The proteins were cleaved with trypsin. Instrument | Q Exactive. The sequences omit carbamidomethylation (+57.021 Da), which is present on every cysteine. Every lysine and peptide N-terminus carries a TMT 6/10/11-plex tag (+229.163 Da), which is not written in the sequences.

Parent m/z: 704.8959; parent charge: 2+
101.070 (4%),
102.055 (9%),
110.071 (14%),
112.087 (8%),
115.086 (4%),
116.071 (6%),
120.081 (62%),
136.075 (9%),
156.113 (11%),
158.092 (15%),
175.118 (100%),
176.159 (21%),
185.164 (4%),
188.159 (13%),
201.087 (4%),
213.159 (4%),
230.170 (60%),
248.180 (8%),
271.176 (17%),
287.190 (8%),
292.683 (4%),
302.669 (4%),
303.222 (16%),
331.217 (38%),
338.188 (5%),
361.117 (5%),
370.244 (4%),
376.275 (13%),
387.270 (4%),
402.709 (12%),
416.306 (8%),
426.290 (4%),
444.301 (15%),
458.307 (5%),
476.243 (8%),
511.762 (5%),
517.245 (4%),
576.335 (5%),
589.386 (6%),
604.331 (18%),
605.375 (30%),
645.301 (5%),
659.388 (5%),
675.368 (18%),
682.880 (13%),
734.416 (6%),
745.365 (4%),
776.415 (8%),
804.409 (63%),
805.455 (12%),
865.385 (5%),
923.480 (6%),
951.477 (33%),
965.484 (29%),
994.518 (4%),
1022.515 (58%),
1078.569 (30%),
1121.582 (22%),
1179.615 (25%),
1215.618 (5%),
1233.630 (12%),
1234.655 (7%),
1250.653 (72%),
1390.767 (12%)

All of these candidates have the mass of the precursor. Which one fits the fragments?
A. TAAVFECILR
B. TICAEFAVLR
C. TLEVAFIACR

(B)
Matching b and y ions: 5 for A, 16 for B and 6 for C.

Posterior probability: 0.99
Identified fragments: 102.06 = immonium E; 112.09 = immonium R-NH3; 120.08 = immonium F; 158.09 = y1-NH3; 175.12 = y1; 185.16 = int(VL-CO); 201.09 = int(AE); 213.16 = int(VL); 230.17 = intact tag; 271.18 = y2-NH3; 303.22 = a1; 331.22 = b1; 361.12 = int(CAE); 370.24 = y3-NH3; 387.27 = y3; 416.31 = a2; 426.29 = b2-H2O; 444.30 = b2; 458.31 = y4; 576.34 = a3; 604.33 = b3; 605.38 = y5; 675.37 = b4; 734.42 = y6; 776.42 = a5; 804.41 = b5; 805.46 = y7; 923.48 = a6; 951.48 = b6; 965.48 = y8; 994.52 = a7; 1022.52 = b7; 1078.57 = y9; 1121.58 = b8